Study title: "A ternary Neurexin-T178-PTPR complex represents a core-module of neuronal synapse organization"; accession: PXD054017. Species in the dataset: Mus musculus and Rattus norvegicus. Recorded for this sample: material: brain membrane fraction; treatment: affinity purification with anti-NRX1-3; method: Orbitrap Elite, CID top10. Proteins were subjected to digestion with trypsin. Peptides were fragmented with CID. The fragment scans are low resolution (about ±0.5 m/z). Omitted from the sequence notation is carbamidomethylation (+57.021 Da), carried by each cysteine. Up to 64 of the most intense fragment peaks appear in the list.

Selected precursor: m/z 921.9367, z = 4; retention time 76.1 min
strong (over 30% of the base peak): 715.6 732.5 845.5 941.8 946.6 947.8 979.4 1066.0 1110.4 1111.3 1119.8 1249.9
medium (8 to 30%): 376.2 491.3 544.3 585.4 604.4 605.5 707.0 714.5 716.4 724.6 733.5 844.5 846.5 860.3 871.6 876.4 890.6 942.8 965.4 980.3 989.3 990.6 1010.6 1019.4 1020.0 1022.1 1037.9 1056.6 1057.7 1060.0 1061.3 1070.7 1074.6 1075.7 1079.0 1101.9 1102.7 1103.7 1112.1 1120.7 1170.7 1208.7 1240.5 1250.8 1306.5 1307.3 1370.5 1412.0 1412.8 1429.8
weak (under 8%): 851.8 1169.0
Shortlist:
* MDLSGNEIEYM[Oxidation]EPHVFETVPYLQTLQLDSNR (0.80)
* M[Oxidation]DLSGNEIEYMEPHVFETVPYLQTLQLDSNR (0.10)
The doubt is over which residue is modified.
Fragment ions, assuming the first: {"y3": 376.2, "y4": 491.3, "y5": 604.4, "y5 isotope": 605.5, "y12^2": 724.6, "y6": 732.5, "y6 isotope": 733.5, "y7": 845.5, "y7 isotope": 846.5, "y8": 946.6, "b9": 989.3, "b17-H2O^2": 1010.6, "b17^2": 1019.4, "y9-H2O": 1056.6, "y9": 1074.6, "y9 isotope": 1075.7, "b19^2": 1119.8, "b21^2": 1249.9, "b22^2": 1306.5, "b23^2": 1370.5, "y12-H2O": 1429.8}